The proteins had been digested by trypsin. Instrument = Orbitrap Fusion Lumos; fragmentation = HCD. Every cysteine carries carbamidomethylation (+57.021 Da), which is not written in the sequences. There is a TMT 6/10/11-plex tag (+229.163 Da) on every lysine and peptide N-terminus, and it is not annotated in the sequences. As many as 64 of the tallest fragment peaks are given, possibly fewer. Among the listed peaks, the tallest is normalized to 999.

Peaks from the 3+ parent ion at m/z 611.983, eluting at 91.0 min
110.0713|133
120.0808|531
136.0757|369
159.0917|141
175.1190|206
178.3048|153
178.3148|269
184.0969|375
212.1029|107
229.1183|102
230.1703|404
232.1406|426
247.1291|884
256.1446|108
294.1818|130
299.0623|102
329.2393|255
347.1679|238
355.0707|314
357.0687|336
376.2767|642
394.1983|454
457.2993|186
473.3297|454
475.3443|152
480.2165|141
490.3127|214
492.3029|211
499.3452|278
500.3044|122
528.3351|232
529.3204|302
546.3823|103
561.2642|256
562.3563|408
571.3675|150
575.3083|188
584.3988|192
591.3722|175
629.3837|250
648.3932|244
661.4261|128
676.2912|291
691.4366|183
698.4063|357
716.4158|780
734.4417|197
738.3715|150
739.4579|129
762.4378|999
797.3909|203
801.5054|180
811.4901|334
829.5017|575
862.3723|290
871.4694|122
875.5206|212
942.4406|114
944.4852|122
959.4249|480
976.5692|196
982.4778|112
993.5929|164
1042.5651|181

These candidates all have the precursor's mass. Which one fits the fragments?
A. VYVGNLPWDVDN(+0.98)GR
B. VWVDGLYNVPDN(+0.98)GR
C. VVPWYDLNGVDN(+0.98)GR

Chosen: A (VYVGNLPWDVDN(+0.98)GR). Matched fragment ions of the b and y series: 14 for A, 4 for B and 5 for C.

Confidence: very high
Ions assigned: 136.0757 is Imm-Y, 159.0917 is Imm-W, 175.1190 is y1, 230.1703 is tag ion, 232.1406 is y2, 329.2393 is b1, 347.1679 is y3, 480.2165 is y8++, 492.3029 is b2, 561.2642 is y5, 591.3722 is b3, 648.3932 is b4, 676.2912 is y6, 734.4417 is a5, 762.4378 is b5, 862.3723 is y7, 875.5206 is b6, 959.4249 is y8